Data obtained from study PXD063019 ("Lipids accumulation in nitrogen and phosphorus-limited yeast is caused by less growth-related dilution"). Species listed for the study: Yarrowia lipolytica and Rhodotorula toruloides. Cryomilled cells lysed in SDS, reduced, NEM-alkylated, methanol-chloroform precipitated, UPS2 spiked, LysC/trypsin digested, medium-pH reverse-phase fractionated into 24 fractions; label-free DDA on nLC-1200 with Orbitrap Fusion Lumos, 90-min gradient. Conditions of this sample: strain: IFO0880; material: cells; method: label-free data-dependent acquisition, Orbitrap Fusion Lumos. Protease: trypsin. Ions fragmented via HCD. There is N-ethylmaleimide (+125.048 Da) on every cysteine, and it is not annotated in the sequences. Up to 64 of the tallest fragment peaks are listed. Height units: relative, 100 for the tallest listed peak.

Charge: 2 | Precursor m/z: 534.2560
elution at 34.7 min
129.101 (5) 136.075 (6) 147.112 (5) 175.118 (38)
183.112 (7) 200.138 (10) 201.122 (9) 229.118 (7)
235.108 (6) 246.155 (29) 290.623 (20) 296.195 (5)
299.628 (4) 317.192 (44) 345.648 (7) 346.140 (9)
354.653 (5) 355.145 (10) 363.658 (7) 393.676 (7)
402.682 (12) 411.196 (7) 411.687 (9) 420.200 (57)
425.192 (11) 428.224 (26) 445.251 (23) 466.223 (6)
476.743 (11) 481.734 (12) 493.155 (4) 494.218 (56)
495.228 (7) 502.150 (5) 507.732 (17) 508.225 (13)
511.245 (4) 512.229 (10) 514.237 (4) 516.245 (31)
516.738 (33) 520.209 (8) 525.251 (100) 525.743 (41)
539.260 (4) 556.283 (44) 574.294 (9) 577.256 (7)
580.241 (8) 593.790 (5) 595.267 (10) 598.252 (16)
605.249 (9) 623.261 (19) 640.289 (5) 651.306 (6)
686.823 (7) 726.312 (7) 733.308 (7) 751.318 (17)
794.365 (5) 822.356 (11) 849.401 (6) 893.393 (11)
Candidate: DILQEQAAR with an aluminium ion in place of three protons (+23.958 Da) (unlocalised)
Estimated probability: 0.90
Close rivals: none close
Neutral mass: 1066.497 Da
Matched peaks: 175.118 -> y1, 246.155 -> y2, 317.192 -> y3, 445.251 -> y4, 598.252 -> y5, 299.628 -> y5++, 726.312 -> y6, 363.658 -> y6++, 420.200 -> y7++, 476.743 -> y8++, 229.118 -> b2, 623.261 -> b5, 751.318 -> b6, 822.356 -> b7, 893.393 -> b8, 428.224 -> y4-NH3, 580.241 -> y5-H2O, 290.623 -> y5-H2O++, 354.653 -> y6-H2O++, 355.145 -> y6-NH3++, 411.196 -> y7-H2O++, 411.687 -> y7-NH3++, 605.249 -> b5-H2O, 733.308 -> b6-H2O, 201.122 -> a2, 595.267 -> a5, 794.365 -> a7, 525.251 -> parent-H2O++, 525.743 -> parent-NH3++